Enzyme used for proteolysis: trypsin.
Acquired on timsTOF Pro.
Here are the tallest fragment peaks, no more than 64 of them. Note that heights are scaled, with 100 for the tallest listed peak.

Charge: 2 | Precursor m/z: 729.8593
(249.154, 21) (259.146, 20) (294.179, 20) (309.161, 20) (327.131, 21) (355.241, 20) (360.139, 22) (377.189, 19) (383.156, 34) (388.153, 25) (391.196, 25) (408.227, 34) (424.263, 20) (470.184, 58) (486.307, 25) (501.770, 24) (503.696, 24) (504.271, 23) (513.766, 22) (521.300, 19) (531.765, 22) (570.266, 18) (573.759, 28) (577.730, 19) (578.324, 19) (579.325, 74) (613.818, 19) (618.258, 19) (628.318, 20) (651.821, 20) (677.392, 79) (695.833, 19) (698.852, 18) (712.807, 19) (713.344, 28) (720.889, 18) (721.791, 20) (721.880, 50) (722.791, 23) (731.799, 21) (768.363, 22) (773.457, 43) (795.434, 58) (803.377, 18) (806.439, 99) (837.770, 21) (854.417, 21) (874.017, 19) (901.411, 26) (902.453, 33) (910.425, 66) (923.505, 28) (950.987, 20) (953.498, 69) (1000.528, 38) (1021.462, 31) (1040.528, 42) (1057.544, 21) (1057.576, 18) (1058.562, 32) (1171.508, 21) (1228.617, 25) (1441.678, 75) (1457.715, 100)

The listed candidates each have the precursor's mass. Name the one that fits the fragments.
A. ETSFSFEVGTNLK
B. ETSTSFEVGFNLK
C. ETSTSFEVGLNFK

Select C (ETSTSFEVGLNFK). Matched b and y fragment ions: 1 for A, 7 for B and 9 for C.

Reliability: 0.99
Assigned peaks:
y2+ 294.179
y3-NH3+ 391.196
y3+ 408.227
y4-NH3+ 504.271
y4+ 521.300
y5+ 578.324
y6+ 677.392
y7+ 806.439
y8+ 953.498
y9+ 1040.528
y11+ 1228.617